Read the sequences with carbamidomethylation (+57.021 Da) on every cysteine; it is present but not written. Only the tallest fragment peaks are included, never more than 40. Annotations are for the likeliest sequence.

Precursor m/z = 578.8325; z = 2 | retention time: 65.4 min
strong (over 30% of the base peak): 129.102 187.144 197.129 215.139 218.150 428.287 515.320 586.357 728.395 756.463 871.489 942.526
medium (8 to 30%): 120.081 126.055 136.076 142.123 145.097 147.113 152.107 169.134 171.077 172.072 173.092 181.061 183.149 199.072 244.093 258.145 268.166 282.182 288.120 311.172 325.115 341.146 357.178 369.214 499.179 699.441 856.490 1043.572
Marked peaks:
mz,ion
129.102,y(1)-H2O
145.097,int. TA-CO
147.113,y(1)
173.092,int. TA
187.144,a(2)
197.129,b(2)-H2O
215.139,b(2)
218.150,y(2)
244.093,int. ADG
268.166,b(3)-H2O
282.182,int. PIA
288.120,int. TAD
357.178,int. ADGI
369.214,int. IASP
428.287,y(4)
515.320,y(5)
586.357,y(6)
699.441,y(7)
756.463,y(8)
871.489,y(9)
942.526,y(10)
1043.572,y(11)
Proposed sequence: LTADGIASPIAK - very high
Formula: C51H89N13O17 | Calculated mass: 1155.6499 Da | Precursor mass error: +0.4 ppm | Backbone bonds with an ion: 10 of 11 | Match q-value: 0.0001 | Protein's organism: Fusobacterium nucleatum | Measured neutral mass: 1155.650 Da | Order not fixed by the main ion series: P9-I10

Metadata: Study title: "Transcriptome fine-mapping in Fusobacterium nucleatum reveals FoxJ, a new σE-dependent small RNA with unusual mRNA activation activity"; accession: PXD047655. The sample was prepared from Fusobacterium nucleatum subsp. nucleatum ATCC 23726. Recorded for this sample: strain: ATCC 23726; material: cells; genome: NZ_CP028109.1. Protease for the digest: trypsin. Acquired on Orbitrap Fusion with HCD.